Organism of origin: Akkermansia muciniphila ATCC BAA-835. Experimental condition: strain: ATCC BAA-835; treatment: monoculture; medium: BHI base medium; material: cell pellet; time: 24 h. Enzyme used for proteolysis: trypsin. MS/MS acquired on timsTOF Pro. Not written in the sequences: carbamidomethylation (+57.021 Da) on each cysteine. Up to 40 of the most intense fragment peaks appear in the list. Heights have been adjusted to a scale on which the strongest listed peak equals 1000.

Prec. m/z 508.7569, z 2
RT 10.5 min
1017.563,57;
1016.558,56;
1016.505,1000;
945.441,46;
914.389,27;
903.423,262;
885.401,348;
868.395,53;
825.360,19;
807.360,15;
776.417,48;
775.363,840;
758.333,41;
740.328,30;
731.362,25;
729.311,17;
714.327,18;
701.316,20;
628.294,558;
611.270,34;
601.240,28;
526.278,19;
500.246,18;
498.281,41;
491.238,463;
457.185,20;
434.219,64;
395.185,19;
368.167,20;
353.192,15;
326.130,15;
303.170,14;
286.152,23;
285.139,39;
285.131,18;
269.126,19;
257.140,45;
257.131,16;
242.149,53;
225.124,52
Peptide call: IQFHGMQR
P(correct): 0.99
Monoisotopic mass: 1015.5022 Da
Precursor error: -2.9 ppm
Protein: Phosphoribosylamine--glycine ligase (purD, B2UN65)
Observed mass: 1015.499 Da
Order not shown by the fragments: Q7-R8
Labelled peaks: parent+ = 1016.505, y6+ = 775.363, y5+ = 628.294, y4+ = 491.238, y7+ = 903.423, y3+ = 434.219, b2+ = 242.149, b2-NH3+ = 225.124, int. FH-CO = 257.140, a4+ = 498.281, y6-NH3+ = 758.333, y5-NH3+ = 611.270, y2-NH3+ = 286.152, b7-NH3+ = 825.360, b4+ = 526.278, int. FH = 285.131, parent-NH3++ = 500.246, b6+ = 714.327, int. HGM = 326.130